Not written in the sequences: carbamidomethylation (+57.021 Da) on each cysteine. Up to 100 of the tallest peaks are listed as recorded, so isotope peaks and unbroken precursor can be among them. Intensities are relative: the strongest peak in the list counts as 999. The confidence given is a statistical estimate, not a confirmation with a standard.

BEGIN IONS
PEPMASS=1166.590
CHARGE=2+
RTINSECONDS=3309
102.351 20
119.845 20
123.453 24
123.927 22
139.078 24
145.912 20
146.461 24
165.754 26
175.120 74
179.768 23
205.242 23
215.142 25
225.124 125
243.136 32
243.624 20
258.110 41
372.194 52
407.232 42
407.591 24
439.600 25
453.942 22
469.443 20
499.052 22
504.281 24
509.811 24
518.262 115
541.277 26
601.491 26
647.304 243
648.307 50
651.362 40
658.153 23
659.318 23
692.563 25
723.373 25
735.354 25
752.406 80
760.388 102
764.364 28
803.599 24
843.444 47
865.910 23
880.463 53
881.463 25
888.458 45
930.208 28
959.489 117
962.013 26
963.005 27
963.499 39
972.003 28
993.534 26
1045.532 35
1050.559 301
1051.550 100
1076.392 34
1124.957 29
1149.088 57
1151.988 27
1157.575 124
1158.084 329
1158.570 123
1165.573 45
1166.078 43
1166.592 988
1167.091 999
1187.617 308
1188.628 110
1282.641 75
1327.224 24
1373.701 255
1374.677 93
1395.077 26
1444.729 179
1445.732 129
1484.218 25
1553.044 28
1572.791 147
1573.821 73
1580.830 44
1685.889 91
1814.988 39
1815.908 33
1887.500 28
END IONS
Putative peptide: [+42.0106]-LSFQELQAWHGLQTFSLER
P(correct): 99%
Theoretical neutral mass: 2331.1648 Da
Bond coverage: 15 of 18
Residues whose order the peaks leave open: L1-S2, S16-E18
What each peak is: [(175.120, "y1"), (215.142, "a2"), (225.124, "b2-H2O"), (243.136, "b2"), (258.110, "QE internal"), (372.194, "b3-H2O"), (504.281, "y4"), (518.262, "b4"), (647.304, "b5"), (648.307, "b5 M+1"), (651.362, "y5"), (735.354, "y6-NH3"), (752.406, "y6"), (760.388, "b6"), (843.444, "y14++"), (880.463, "y7"), (881.463, "y7 M+1"), (888.458, "b7"), (959.489, "b8"), (963.005, "y16-H2O++"), (963.499, "y16-NH3++"), (972.003, "y16++"), (993.534, "y8"), (1045.532, "y17++"), (1050.559, "y9"), (1157.575, "p-H2O++"), (1158.084, "p-NH3++"), (1166.592, "p++"), (1167.091, "p++ M+1"), (1187.617, "y10"), (1188.628, "y10 M+1"), (1282.641, "b10"), (1373.701, "y11"), (1444.729, "y12"), (1445.732, "y12 M+1"), (1572.791, "y13"), (1685.889, "y14")]

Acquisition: The sample derives from Homo sapiens. Proteolytic enzyme: trypsin. Fragmentation was carried out by HCD.